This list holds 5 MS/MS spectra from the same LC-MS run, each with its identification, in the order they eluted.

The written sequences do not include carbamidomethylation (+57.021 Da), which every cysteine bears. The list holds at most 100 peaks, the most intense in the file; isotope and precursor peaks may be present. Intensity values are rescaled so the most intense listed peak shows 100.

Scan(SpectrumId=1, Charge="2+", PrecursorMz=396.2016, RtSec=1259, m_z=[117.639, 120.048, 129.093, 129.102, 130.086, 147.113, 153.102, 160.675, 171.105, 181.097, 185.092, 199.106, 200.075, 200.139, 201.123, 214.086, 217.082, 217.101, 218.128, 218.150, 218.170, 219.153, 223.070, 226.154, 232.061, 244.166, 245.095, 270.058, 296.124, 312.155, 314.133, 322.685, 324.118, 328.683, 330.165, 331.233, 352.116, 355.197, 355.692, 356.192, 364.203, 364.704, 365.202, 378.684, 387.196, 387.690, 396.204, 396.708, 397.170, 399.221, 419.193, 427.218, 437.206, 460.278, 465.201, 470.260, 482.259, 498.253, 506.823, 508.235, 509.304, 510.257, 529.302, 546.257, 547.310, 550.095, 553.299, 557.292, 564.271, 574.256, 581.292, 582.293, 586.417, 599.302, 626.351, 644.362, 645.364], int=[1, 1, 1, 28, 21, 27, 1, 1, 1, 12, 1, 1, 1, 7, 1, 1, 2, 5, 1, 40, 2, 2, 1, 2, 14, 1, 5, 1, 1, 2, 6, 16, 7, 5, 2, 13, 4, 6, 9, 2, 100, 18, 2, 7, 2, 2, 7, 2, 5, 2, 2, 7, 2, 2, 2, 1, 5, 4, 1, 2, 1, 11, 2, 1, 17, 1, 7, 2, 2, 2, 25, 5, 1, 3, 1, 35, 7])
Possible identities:
* M(+15.99)PSEIAK (confidence 0.99)
Formula: C33H58N8O12S; Theoretical neutral mass: 790.3895 Da; Share of listed intensity explained: 80%; Protein match: Ankyrin repeat, SAM and basic leucine zipper domain-containing protein 1 (ASZ1, Q8WWH4); Protein positions: 217-223; Species: Homo sapiens; Precursor neutral mass: 790.389 Da
Ions assigned: precursor-CH4SO 2+ at 364.203, y2 at 218.150, y6 at 644.362, y1-H2O at 129.102, y1 at 147.113, b6-CH4SO at 581.292, y1-NH3 at 130.086, precursor-CH4SO 2+ isotope at 364.704, y5 at 547.310, y6 2+ at 322.685, y3 at 331.233, b2-CH4SO at 181.097, b5-CH4SO at 510.257, y6 isotope at 645.364, precursor 2+ at 396.204, y2-H2O at 200.139, int(PSEI) at 427.218, int(PSE) at 314.133, b6-CH4SO isotope at 582.293, b4-CH4SO at 397.170, b2 at 245.095, a2 at 217.101, int(PSEIA) at 498.253, int(SEI) at 330.165, precursor-H2O 2+ at 387.196, y4 at 460.278, precursor 2+ isotope at 396.708, y5-H2O at 529.302, precursor-NH3 2+ at 387.690, int(SEI-H2O) at 312.155, b5 at 574.256, y2 isotope at 219.153, y6-H2O at 626.351, int(PSE-H2O) at 296.124, a5 at 546.257, y2-NH3 at 201.123, a1 at 120.048

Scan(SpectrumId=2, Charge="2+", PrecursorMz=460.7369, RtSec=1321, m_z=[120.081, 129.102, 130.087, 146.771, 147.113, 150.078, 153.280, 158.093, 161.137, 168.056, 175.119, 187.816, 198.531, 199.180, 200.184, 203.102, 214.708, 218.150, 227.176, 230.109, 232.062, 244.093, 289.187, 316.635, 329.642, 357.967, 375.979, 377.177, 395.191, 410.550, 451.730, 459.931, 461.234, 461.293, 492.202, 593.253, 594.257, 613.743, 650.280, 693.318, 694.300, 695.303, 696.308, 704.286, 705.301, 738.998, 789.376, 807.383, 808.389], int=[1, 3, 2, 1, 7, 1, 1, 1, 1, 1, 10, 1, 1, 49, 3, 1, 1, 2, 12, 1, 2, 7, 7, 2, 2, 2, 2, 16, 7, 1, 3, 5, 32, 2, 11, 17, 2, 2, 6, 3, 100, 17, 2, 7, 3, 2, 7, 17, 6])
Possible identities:
* ILTTDSDR (confidence 0.99)
Formula: C37H65N11O16; Theoretical neutral mass: 919.4611 Da; Share of listed intensity explained: 72%; Protein match: Ankyrin repeat, SAM and basic leucine zipper domain-containing protein 1 (ASZ1, Q8WWH4); Protein positions: 257-264; Species: Homo sapiens; Precursor neutral mass: 919.459 Da
Ions assigned: y6 at 694.300, a2 at 199.180, y5 at 593.253, y6 isotope at 695.303, y7 at 807.383, y3 at 377.177, b2 at 227.176, y4 at 492.202, y1 at 175.119, y7-H2O 2+ at 395.191, y7-H2O at 789.376, y7 isotope at 808.389, a2 isotope at 200.184, precursor-H2O 2+ at 451.730, y5 isotope at 594.257, y6 2nd isotope at 696.308, int(TT) at 203.102, y1-NH3 at 158.093

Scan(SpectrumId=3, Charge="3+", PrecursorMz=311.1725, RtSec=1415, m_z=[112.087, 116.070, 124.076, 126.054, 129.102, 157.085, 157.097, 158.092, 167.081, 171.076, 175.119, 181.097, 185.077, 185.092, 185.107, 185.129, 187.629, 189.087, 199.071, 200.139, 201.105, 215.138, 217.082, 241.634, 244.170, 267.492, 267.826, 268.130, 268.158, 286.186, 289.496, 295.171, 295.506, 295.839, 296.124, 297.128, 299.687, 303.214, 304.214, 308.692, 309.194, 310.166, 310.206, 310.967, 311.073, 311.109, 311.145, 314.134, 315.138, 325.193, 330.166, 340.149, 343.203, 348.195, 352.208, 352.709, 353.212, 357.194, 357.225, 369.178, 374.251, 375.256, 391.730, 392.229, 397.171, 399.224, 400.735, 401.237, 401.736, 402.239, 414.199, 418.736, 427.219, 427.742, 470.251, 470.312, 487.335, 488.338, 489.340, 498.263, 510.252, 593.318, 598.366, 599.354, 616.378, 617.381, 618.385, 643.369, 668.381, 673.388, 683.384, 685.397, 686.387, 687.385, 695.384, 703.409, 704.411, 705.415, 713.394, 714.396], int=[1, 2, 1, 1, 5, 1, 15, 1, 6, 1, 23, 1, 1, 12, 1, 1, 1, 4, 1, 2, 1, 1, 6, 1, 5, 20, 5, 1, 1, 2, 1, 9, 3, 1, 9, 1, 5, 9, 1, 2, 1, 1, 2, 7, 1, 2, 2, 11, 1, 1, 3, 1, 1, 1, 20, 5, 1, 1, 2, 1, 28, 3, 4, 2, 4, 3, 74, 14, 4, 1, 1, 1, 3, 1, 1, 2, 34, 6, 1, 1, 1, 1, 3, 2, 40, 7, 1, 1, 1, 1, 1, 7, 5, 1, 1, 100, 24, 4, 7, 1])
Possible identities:
* MPSEIAKR (confidence 0.99)
Formula: C39H70N12O12S; Theoretical neutral mass: 930.4957 Da; Share of listed intensity explained: 89%; Protein match: Ankyrin repeat, SAM and basic leucine zipper domain-containing protein 1 (ASZ1, Q8WWH4); Protein positions: 217-224; Species: Homo sapiens; Precursor neutral mass: 930.496 Da
Ions assigned: y6 at 703.409, y7 2+ at 400.735, y5 at 616.378, y4 at 487.335, y3 at 374.251, y6 isotope at 704.411, y1 at 175.119, y6 2+ at 352.208, y7 3+ at 267.492, int(PS-CO) at 157.097, y7 2+ isotope at 401.237, int(PS) at 185.092, int(PSE) at 314.134, y2 at 303.214, int(PSE-H2O) at 296.124, y6-H2O at 685.397, y5 isotope at 617.381, y4 isotope at 488.338, int(PS-H2O) at 167.081, int(SE) at 217.082, y6 2+ isotope at 352.709, y5-H2O 2+ at 299.687, y7 3+ isotope at 267.826, y6-NH3 at 686.387, y4 2+ at 244.170, y6 2nd isotope at 705.415, int(SE-CO) at 189.087, y7-H2O 2+ at 391.730, y7 2+ 2nd isotope at 401.736, y5-H2O at 598.366, int(PSEI) at 427.219, y3 isotope at 375.256, int(SEI) at 330.166, y3-NH3 at 357.225, y5 2+ at 308.692, y2-NH3 at 286.186, int(AK) at 200.139, y4-NH3 at 470.312, y7-H2O 2+ isotope at 392.229, y5-NH3 at 599.354, y6-H2O 2+ at 343.203, y3 2+ at 187.629, y6 2+ 2nd isotope at 353.212, y5 2nd isotope at 618.385, y1-NH3 at 158.092, y5 2+ isotope at 309.194, y6-NH3 isotope at 687.385, int(PSE) isotope at 315.138, a2 at 201.105, y7 2+ 3rd isotope at 402.239, y4 2nd isotope at 489.340, int(SE-H2O) at 199.071, y2 isotope at 304.214, y7 3+ 2nd isotope at 268.158, int(PSE-H2O) isotope at 297.128, int(IA) at 185.129, R-NH3 immonium at 112.087

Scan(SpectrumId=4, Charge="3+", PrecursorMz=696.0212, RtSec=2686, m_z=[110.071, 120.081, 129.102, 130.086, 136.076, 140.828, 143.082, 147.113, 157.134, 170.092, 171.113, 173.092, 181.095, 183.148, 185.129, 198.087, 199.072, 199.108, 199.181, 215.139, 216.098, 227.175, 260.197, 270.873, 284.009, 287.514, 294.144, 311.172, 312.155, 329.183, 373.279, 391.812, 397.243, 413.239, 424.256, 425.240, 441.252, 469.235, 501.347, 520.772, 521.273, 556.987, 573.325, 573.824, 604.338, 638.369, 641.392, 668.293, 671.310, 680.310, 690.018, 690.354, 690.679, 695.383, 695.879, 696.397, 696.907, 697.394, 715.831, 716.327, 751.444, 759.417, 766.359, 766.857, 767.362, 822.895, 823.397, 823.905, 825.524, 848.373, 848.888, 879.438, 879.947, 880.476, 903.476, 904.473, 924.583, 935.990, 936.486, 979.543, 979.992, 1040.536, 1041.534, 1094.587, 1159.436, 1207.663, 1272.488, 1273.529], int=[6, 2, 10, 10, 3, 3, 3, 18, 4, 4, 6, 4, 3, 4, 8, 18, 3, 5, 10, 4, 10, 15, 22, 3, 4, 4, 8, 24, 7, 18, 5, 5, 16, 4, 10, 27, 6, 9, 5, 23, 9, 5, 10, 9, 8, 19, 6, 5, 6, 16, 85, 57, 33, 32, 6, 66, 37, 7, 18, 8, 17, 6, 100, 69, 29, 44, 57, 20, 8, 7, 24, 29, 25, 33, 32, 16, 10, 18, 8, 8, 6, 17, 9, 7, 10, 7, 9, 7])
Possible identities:
* QSILITACSAHGSEEQ(+0.98)ILK (confidence 0.98)
Formula: C88H148N24O32S; Theoretical neutral mass: 2085.0412 Da; Share of listed intensity explained: 59%; Protein match: Ankyrin repeat, SAM and basic leucine zipper domain-containing protein 1 (ASZ1, Q8WWH4); Protein positions: 112-130; Species: Homo sapiens; Precursor neutral mass: 2085.042 Da
Ions assigned: y14 2+ at 766.359, precursor-H2O 3+ at 690.018, y14 2+ isotope at 766.857, precursor-H2O 3+ isotope at 690.354, y15 2+ isotope at 823.397, y15 2+ at 822.895, y16 2+ at 879.438, y14 2+ 2nd isotope at 767.362, b4-NH3 at 425.240, y16 2+ isotope at 879.947, b16-NH3 2+ at 848.888, b3-H2O at 311.172, y2 at 260.197, y15 2+ 2nd isotope at 823.905, y17 2+ at 935.990, b2-H2O at 198.087, y13 2+ at 715.831, b3 at 329.183, y1 at 147.113, y12 2+ at 680.310, int(IL) at 227.175, y1-NH3 at 130.086, b4-H2O at 424.256, int(IL-CO) at 199.181, y1-H2O at 129.102, b2 at 216.098, y13 2+ isotope at 716.327, y17 2+ isotope at 936.486, b16-H2O 2+ at 848.373, b3-NH3 at 312.155, y12-H2O 2+ at 671.310, H immonium at 110.071, y3 at 373.279, int(IT) at 215.139, int(TA) at 173.092, b2-NH3 at 199.072

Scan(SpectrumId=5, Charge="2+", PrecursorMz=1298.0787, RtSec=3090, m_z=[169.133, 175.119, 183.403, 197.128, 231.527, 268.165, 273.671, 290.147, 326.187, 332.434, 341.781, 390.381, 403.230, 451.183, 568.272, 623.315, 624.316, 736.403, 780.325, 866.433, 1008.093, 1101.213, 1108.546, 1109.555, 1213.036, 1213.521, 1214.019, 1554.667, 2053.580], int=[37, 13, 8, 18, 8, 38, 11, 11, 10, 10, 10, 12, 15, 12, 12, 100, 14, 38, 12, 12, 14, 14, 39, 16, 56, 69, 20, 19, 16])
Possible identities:
* GLPVAGGGESSESEDDGWEIGYLDR (confidence 0.90)
Formula: C110H163N29O44; Theoretical neutral mass: 2594.1409 Da; Share of listed intensity explained: 62%; Protein match: Ankyrin repeat, SAM and basic leucine zipper domain-containing protein 1 (ASZ1, Q8WWH4); Protein positions: 8-32; Species: Homo sapiens; Precursor neutral mass: 2594.143 Da
Ions assigned: y5 at 623.315, y23 2+ at 1213.036, y9 at 1108.546, b3 at 268.165, y6 at 736.403, int(PV-CO) at 169.133, y13 at 1554.667, int(PV) at 197.128, y9 isotope at 1109.555, y3 at 403.230, y5 isotope at 624.316, y1 at 175.119, y2 at 290.147

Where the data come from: The sample analysed here came from Homo sapiens. Enzymatic digestion was performed using trypsin. The spectra were recorded with HCD fragmentation.